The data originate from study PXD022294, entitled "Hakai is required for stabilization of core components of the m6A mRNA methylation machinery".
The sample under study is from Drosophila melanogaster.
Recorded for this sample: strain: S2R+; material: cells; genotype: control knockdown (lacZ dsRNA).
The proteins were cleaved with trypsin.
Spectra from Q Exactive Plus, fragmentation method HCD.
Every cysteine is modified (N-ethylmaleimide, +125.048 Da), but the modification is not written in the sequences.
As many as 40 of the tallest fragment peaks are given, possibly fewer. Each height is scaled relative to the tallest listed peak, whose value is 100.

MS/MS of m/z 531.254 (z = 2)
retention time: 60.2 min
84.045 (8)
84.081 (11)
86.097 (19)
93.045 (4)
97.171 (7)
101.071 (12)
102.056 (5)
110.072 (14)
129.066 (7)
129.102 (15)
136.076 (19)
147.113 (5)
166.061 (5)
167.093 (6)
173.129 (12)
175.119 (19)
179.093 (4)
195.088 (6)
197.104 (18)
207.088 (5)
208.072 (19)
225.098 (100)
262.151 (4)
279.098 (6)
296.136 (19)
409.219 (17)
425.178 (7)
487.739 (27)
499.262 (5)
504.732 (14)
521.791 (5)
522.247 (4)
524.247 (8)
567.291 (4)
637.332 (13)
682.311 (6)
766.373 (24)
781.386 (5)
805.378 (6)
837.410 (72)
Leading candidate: SHAEIDFSR
Reliability: secure, 99%
Calculated monoisotopic mass: 1060.4938 Da | Explained intensity: 68% | Bonds covered: 8 of 8 | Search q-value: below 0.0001 | Precursor neutral mass: 1060.493 Da | Order taken from the database: none
Annotation:
84.045 (8) "imm. E-H2O"
84.081 (11) "unknown"
86.097 (19) "imm. L/I"
93.045 (4) "unknown"
97.171 (7) "unknown"
101.071 (12) "unknown"
102.056 (5) "imm. E"
110.072 (14) "imm. H"
129.066 (7) "unknown"
129.102 (15) "unknown"
136.076 (19) "unknown"
147.113 (5) "unknown"
166.061 (5) "unknown"
167.093 (6) "unknown"
173.129 (12) "unknown"
175.119 (19) "y1+"
179.093 (4) "unknown"
195.088 (6) "unknown"
197.104 (18) "a2+"
207.088 (5) "b2-H2O+"
208.072 (19) "unknown"
225.098 (100) "b2+"
262.151 (4) "y2+"
279.098 (6) "unknown"
296.136 (19) "b3+"
409.219 (17) "y3+"
425.178 (7) "b4+"
487.739 (27) "y8++"
499.262 (5) "unknown"
504.732 (14) "unknown"
521.791 (5) "unknown"
522.247 (4) "parent-H2O++"
524.247 (8) "y4+"
567.291 (4) "unknown"
637.332 (13) "y5+"
682.311 (6) "unknown"
766.373 (24) "y6+"
781.386 (5) "unknown"
805.378 (6) "unknown"
837.410 (72) "y7+"